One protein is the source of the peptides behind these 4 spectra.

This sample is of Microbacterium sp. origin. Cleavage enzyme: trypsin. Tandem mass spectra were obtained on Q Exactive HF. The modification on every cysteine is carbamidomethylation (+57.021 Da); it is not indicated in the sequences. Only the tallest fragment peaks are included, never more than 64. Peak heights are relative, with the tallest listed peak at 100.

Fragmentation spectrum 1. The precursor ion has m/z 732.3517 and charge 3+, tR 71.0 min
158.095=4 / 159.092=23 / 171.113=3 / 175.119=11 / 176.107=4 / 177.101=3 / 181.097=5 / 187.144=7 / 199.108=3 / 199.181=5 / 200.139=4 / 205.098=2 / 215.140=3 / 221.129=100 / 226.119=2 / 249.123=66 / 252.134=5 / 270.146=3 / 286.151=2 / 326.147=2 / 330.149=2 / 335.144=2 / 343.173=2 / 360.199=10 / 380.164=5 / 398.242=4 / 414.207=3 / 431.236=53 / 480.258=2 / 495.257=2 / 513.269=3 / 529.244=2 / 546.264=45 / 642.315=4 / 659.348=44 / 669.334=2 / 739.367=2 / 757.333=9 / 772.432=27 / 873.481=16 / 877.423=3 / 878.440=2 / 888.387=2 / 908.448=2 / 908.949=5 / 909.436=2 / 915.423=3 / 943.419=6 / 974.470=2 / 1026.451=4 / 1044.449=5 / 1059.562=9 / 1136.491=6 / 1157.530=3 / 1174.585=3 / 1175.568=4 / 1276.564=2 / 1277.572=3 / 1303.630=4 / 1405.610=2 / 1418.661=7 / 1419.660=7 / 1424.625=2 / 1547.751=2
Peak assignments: y1+ +R (175.119) | y3+ +GQ (360.199) | y4+ +A (431.236) | y5+ +D (546.264) | y6+ +I (659.348) | y7+ +L (772.432) | y8+ +T (873.481) | y9+ +W (1059.562) | y10+ +D (1174.585) | y11+ +E (1303.630) | y12+ +D (1418.661) | y16++ (908.448) | b2+ +TF (249.123) | b3+ +M (380.164) | b10+ (1136.491) | y1-NH3+ (158.095) | y2-NH3+ (286.151) | y3-NH3+ (343.173) | y4-NH3+ (414.207) | y6-NH3+ (642.315) | b12-H2O+ (1405.610) | a2+ (221.129) | internal PT-CO (171.113) | internal PT-H2O (181.097) | internal TL-CO (187.144) | internal PT (199.108) | internal AK (200.139) | internal TL (215.140) | internal PTA-H2O (252.134) | internal PTA (270.146) | internal MPT (330.149) | internal PTAK (398.242) | internal PTAKD (513.269) | imm. W (159.092) | y12+ 13C (1419.660)
Interpretation: TFMPTAKDEDWTLIDAGQR (prob. 0.99)

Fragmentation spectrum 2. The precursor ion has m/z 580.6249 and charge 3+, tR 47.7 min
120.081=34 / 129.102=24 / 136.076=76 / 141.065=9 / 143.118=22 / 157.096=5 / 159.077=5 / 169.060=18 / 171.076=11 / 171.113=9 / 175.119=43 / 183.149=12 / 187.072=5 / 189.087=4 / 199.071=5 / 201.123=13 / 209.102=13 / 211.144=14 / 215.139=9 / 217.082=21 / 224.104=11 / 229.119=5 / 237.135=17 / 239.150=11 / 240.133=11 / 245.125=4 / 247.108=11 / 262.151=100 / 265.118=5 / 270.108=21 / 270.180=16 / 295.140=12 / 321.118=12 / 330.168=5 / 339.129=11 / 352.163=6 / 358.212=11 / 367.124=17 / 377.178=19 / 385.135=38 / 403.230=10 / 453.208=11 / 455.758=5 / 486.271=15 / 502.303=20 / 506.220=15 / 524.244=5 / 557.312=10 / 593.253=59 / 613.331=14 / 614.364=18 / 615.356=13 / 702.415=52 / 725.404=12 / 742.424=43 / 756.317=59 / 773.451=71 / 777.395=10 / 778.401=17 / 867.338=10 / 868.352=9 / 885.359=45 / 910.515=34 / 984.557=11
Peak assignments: y1+ +R (175.119) | y2+ +S (262.151) | y3+ +D (377.178) | y4+ +E (506.220) | y5+ +S (593.253) | y6+ +Y (756.317) | y7+ +E (885.359) | b5+ (614.364) | b7+ +AG (742.424) | b9+ +IE (984.557) | y2-NH3+ (245.125) | b2-H2O+ (239.150) | b2-NH3+ (240.133) | b2-H2O++ (120.081) | b7-NH3+ (725.404) | internal GI-CO (143.118) | internal GI (171.113) | internal PL-CO (183.149) | internal SE-CO (189.087) | internal SE-H2O (199.071) | internal PL (211.144) | internal SE (217.082) | internal PLF (358.212) | internal QPLF (486.271) | imm. Y (136.076)
Interpretation: KQPLFAGIEYSEDSR (prob. 0.99)

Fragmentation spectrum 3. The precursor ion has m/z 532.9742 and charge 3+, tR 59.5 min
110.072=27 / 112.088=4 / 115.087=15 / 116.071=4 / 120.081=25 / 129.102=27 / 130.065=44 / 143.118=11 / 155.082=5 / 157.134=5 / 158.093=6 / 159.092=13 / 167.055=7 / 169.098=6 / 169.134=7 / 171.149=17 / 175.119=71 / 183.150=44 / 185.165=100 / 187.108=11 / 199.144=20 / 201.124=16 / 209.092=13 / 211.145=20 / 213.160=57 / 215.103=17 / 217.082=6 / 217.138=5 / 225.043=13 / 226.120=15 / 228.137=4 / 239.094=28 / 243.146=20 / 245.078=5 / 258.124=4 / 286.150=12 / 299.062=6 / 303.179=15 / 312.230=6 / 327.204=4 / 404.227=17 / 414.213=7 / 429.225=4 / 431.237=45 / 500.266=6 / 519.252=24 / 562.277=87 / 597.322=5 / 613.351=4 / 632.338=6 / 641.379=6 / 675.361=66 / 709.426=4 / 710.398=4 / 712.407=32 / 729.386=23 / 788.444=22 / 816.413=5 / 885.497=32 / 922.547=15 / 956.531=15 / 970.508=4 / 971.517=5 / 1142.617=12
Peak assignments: y1+ +R (175.119) | y2+ +Q (303.179) | y3+ +Q (431.237) | y4+ +M (562.277) | y5+ +L (675.361) | y6+ +L (788.444) | y7+ +P (885.497) | y8+ +A (956.531) | y9+ +W (1142.617) | b2+ +VI (213.160) | b3+ +N (327.204) | b5+ +KW (641.379) | b6+ +A (712.407) | b8+ +PL (922.547) | y1-NH3+ (158.093) | y2-NH3+ (286.150) | y3-NH3+ (414.213) | a2+ (185.165) | internal AP (169.098) | internal PL-CO (183.150) | internal PL (211.145) | internal IN (228.137) | internal NK (243.146) | internal WA (258.124) | internal NKW (429.225) | internal NKWA (500.266) | imm. R-NH3 (112.088) | imm. W (159.092)
Interpretation: VINKWAPLLMQQR (prob. 0.99)

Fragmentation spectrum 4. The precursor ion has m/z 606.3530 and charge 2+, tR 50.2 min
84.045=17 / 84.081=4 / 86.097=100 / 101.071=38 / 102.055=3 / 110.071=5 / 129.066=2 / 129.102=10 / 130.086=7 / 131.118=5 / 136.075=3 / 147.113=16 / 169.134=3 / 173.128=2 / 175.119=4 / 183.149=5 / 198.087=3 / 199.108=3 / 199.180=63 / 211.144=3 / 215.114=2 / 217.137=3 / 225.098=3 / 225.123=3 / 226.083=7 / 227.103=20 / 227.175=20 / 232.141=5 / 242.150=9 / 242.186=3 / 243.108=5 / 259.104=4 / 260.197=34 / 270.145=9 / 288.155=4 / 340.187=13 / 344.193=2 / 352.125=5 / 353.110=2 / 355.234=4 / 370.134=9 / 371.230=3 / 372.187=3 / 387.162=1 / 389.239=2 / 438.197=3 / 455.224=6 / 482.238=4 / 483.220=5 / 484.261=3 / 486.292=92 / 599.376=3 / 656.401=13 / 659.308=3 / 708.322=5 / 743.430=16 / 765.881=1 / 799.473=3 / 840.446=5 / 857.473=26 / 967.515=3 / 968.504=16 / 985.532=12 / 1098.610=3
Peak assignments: y1+ +K (147.113) | y2+ +I (260.197) | y3+ +E (389.239) | y4+ +P (486.292) | y5+ +I (599.376) | y6+ +G (656.401) | y7+ +S (743.430) | y8+ +N (857.473) | y9+ +Q (985.532) | y10+ +L (1098.610) | b2+ +LL (227.175) | b3+ +Q (355.234) | y1-H2O+ (129.102) | y1-NH3+ (130.086) | y2-H2O+ (242.186) | y3-H2O+ (371.230) | y8-NH3+ (840.446) | y9-H2O+ (967.515) | y9-NH3+ (968.504) | y9-H2O++ (484.261) | a2+ (199.180) | internal IP-CO (183.149) | internal PE-CO (199.108) | internal IP (211.144) | internal QN-CO (215.114) | internal PE (227.103) | internal LQ (242.150) | internal QN (243.108) | internal NSG (259.104) | internal IPE (340.187) | internal NSGI (372.187) | internal QNSG (387.162) | imm. E-H2O (84.045) | imm. K-NH3 (84.081) | imm. L/I (86.097) | imm. Q (101.071) | imm. E (102.055)
Interpretation: LLQNSGIPEIK (prob. 0.99)

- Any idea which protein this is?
  Probable malate:quinone oxidoreductase (mqo, A0A4Y4B1B1, Microbacterium maritypicum).

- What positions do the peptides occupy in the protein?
  KQPLFAGIEYSEDSR (135-149), VINKWAPLLMQQR (150-162), LLQNSGIPEIK (247-257), TFMPTAKDEDWTLIDAGQR (375-393).

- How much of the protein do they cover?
  58/490 residues (12%).